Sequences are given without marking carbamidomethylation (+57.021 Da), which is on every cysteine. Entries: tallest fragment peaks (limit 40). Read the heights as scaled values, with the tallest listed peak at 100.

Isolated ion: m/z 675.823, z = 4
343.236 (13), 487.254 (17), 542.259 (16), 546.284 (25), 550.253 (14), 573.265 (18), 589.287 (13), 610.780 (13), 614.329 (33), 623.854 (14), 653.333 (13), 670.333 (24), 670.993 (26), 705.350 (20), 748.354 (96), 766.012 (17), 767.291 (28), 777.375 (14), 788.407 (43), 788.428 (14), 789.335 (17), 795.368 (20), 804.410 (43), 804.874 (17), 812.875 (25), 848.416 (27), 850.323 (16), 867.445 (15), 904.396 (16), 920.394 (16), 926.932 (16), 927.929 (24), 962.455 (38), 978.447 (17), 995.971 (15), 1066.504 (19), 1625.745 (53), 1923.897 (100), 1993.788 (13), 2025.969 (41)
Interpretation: VAVTDYQAEVEGSCLHHVQGSATNK, probability 90%
Molecular formula: C113H178N34O41S | Calculated monoisotopic mass: 2699.2609 Da | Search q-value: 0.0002 | Protein match: RNA-binding protein 44 (Rbm44, Q3V089) | Taxon: Mus musculus | Observed mass: 2699.263 Da | Stretches of unproven order: V1-Q7, E9-V10, G12-H17, Q19-K25
Identified fragments:
343.236 13 ?
487.254 17 ?
542.259 16 y15+++
546.284 25 ?
550.253 14 ?
573.265 18 ?
589.287 13 ?
610.780 13 ?
614.329 33 ?
623.854 14 ?
653.333 13 ?
670.333 24 ?
670.993 26 ?
705.350 20 y7
748.354 96 y14++
766.012 17 ?
767.291 28 ?
777.375 14 b7
788.407 43 ?
788.428 14 ?
789.335 17 ?
795.368 20 ?
804.410 43 y8
804.874 17 ?
812.875 25 y15++
848.416 27 b8
850.323 16 ?
867.445 15 ?
904.396 16 ?
920.394 16 ?
926.932 16 y17++
927.929 24 ?
962.455 38 y18++
978.447 17 ?
995.971 15 ?
1066.504 19 ?
1625.745 53 ?
1923.897 100 y18
1993.788 13 ?
2025.969 41 ?

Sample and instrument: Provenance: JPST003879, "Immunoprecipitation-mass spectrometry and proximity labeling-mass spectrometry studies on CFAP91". This one is from Mus musculus. Experimental condition: method: nanoLC-MS/MS, timsTOF Pro. Protease for the digest: trypsin.